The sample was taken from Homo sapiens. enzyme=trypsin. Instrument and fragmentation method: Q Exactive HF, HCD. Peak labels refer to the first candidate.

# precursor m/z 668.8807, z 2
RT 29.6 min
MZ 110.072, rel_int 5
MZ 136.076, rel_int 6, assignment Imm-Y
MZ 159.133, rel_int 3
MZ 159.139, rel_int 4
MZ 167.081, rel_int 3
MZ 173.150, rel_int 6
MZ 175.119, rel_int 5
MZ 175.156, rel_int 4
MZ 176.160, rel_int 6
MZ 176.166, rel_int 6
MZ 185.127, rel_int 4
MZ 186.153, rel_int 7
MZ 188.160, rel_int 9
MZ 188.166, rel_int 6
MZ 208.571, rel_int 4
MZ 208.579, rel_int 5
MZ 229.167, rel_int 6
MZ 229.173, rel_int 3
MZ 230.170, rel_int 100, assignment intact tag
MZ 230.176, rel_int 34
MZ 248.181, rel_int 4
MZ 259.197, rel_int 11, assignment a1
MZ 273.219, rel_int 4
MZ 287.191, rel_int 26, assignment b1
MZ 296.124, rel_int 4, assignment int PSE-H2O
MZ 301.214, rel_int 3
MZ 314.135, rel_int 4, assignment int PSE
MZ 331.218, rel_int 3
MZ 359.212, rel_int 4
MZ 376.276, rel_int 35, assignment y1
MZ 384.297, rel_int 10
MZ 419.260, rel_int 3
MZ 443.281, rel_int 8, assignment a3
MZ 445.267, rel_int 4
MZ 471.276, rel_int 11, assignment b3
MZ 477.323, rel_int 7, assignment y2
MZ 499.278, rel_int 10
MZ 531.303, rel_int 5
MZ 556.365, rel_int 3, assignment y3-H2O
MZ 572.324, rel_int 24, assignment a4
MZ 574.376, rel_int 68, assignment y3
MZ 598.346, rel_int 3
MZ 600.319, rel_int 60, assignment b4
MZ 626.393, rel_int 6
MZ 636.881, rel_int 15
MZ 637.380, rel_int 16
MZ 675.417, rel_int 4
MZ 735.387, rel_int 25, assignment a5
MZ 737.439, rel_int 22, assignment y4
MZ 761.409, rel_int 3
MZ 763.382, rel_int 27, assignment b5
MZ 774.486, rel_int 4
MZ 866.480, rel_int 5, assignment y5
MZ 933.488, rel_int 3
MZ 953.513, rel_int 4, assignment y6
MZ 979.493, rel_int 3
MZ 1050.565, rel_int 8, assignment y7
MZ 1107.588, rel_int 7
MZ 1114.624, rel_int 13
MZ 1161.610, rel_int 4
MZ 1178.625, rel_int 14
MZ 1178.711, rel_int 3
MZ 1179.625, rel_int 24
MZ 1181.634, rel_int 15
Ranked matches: {"(+229.16)-GPSEYPTK(+229.16)": "99%"}
Modifications: a TMT 6/10/11-plex tag on the N-terminus and a TMT 6/10/11-plex tag on K8
Elemental formula: C55[13C]8H99N11[15N]2O18
Monoisotopic mass: 1335.7440 Da
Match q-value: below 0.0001
Source protein: Claudin-6 (CLDN6, P56747)
Protein positions: 210-217
Neutral mass: 1335.747 Da
Residues the ladder does not order: none